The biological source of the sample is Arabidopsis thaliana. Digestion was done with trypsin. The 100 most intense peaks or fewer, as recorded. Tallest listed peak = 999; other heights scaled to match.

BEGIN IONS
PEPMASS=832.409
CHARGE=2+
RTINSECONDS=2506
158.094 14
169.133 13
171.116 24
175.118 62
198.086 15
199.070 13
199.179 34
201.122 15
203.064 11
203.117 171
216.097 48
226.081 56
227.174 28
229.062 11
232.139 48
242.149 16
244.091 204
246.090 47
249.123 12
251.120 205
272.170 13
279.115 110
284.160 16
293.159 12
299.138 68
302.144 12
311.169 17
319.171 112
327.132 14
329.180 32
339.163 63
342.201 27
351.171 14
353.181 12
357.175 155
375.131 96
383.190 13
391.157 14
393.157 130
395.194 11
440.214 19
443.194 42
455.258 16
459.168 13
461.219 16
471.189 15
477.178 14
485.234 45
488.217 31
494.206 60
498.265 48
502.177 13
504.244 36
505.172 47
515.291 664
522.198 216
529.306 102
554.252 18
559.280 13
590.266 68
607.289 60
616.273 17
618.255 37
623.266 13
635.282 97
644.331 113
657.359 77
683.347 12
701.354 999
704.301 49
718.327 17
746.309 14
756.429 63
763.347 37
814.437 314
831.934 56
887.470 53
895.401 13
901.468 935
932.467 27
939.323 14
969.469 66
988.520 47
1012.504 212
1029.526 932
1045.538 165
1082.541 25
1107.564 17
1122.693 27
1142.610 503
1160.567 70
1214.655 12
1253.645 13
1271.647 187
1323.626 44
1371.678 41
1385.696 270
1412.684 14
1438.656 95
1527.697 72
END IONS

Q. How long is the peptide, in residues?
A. 15 residues.

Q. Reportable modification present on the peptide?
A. No, there is none to report.

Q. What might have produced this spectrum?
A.
* FMNELQSIGEPVSGR [0.99]

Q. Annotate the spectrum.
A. 175.118: y1; 232.139: y2; 319.171: y3; 515.291: y5; 644.331: y6; 701.354: y7; 814.437: y8; 901.468: y9; 1029.526: y10; 1142.610: y11; 1271.647: y12; 1385.696: y13; 279.115: b2; 393.157: b3; 522.198: b4; 635.282: b5; 763.347: b6; 158.094: y1-NH3; 302.144: y3-NH3; 498.265: y5-NH3; 683.347: y7-H2O; 1012.504: y10-NH3; 1253.645: y12-H2O; 505.172: b4-NH3; 618.255: b5-NH3; 746.309: b6-NH3; 251.120: a2; 494.206: a4; 607.289: a5; 198.086: QS-H2O internal; 201.122: SI internal; 216.097: QS internal; 226.081: NE-H2O internal; 242.149: LQ internal; 244.091: NE internal; 246.090: MN internal; 284.160: PVS internal; 311.169: LQS-H2O internal; 329.180: LQS internal; 339.163: NEL-H2O internal; 357.175: NEL internal; 375.131: MNE internal; 383.190: GEPV internal; 485.234: NELQ internal; 488.217: MNEL internal